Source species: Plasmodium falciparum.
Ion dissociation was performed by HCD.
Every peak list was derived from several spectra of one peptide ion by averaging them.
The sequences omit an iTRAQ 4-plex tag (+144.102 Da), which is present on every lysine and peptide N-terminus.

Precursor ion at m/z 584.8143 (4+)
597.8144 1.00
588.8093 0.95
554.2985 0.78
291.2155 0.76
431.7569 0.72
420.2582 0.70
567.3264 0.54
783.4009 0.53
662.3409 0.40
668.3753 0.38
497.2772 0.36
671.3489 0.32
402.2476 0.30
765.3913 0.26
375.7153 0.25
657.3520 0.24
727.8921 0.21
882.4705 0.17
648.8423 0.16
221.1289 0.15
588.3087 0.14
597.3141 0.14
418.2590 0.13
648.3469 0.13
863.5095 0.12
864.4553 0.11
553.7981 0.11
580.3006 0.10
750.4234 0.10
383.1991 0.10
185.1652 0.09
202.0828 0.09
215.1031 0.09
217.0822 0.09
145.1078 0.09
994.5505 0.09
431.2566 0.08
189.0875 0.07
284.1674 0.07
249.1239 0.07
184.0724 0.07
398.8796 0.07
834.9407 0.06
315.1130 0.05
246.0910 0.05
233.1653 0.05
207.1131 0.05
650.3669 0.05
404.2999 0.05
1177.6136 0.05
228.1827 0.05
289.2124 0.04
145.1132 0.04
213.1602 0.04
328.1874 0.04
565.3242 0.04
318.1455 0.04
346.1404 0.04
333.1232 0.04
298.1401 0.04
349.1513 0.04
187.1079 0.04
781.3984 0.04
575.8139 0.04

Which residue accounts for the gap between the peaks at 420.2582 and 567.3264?
The gap amounts to 147.0682; the matching residue is phenylalanine (F) at residue mass 147.0684.

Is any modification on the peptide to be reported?
No, none.

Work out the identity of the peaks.
597.8144 b8++; 588.8093 b8-H2O++; 554.2985 b7++; 291.2155 y1; 431.7569 b5++; 420.2582 y2; 567.3264 y3; 783.4009 y5; 662.3409 b9-H2O++; 668.3753 y4; 497.2772 b6++; 671.3489 b9++; 402.2476 y2-H2O; 765.3913 y5-H2O; 727.8921 b10++; 882.4705 y6; 221.1289 int TF-CO; 864.4553 y6-H2O; 383.1991 y5-H2O++; 185.1652 int LV-CO; 202.0828 int NS; 215.1031 int VD; 217.0822 int DT; 145.1078 whole tag; 189.0875 int DT-CO; 284.1674 y3++; 249.1239 int TF; 184.0724 int NS-H2O; 834.9407 b12++; 315.1130 int SMN-H2O; 246.0910 int MN; 650.3669 y4-H2O; 213.1602 int LV; 328.1874 int LVD; 333.1232 int SMN; 349.1513 int NSF; 187.1079 int VD-CO

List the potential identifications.
KSMNIMNSFLVDTFEK - confident

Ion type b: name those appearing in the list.
b5, b6, b7, b8, b9, b10 and b12.

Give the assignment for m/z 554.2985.
m/z 554.2985 = b7++; the first 7 residues (KSMNIMN), charge 2+.

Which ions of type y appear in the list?
y1, y2, y3, y4, y5 and y6.